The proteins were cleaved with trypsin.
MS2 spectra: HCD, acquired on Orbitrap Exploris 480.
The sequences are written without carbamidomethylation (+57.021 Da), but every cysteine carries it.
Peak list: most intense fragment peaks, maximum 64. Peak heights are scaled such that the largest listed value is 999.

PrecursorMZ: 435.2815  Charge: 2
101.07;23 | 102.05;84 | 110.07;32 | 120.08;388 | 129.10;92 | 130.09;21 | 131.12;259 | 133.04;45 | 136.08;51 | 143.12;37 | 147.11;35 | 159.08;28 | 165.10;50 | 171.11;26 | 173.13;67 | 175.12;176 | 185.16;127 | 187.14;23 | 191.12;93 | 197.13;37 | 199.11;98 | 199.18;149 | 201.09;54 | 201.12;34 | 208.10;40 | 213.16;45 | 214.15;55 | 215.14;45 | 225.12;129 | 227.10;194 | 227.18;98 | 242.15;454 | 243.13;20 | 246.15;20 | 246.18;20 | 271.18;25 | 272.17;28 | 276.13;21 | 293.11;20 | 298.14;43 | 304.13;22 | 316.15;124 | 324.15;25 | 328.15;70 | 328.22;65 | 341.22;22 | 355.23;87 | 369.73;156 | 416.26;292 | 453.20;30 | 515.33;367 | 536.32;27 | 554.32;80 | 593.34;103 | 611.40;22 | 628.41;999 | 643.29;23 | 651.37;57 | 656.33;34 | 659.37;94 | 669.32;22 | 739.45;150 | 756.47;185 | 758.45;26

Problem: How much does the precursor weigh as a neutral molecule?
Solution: (m/z − 1.00728) × 2 = 868.548 Da.

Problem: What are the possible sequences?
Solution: IQLVGALR (prob. 99%)

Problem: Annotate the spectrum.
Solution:
175.12 y1
416.26 y4
515.33 y5
628.41 y6
756.47 y7
242.15 b2
355.23 b3
271.18 y2-NH3
739.45 y7-NH3
225.12 b2-NH3
214.15 a2
185.16 internal LV-CO
213.16 internal LV
341.22 internal QLV
101.07 imm Q
Likely co-fragmented peptide: LITPEPEA (2+), giving b2 227.18, y3 316.15, b3 328.22, y6 643.29, b6 651.37